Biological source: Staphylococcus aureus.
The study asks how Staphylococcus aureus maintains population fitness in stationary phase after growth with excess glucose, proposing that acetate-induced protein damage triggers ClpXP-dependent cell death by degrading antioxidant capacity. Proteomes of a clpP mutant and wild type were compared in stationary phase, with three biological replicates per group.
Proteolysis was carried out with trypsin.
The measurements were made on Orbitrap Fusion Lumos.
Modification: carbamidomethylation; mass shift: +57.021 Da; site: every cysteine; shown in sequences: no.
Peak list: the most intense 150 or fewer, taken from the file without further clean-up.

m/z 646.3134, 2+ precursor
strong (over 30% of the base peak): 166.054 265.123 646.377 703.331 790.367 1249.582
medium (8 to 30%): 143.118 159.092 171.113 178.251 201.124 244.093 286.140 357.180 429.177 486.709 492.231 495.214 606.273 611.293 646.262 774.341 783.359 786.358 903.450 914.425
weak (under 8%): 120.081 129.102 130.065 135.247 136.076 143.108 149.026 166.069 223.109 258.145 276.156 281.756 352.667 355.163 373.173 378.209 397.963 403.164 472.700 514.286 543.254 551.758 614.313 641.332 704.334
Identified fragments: 143.12 -> a2; 166.05 -> y1; 171.11 -> b2; 201.12 -> y2-CH4SO; 258.15 -> a3; 265.12 -> y2; 286.14 -> b3; 355.16 -> b4-H2O; 357.18 -> int(DQL); 373.17 -> b4; 378.21 -> y3; 429.18 -> int(NADQ); 614.31 -> parent-CH4SO²⁺; 786.36 -> b8; 914.43 -> b9
Putative peptide: GLDSLNADQLVM(+15.99)
Probability correct: 99%
Mods: oxidation on M12
Molecular formula: C53H90N14O21S
Theoretical neutral mass: 1290.6126 Da
Precursor mass error: -0.2 ppm
Organism: Staphylococcus aureus
Residues the ladder does not order: G1-L2, L5-D8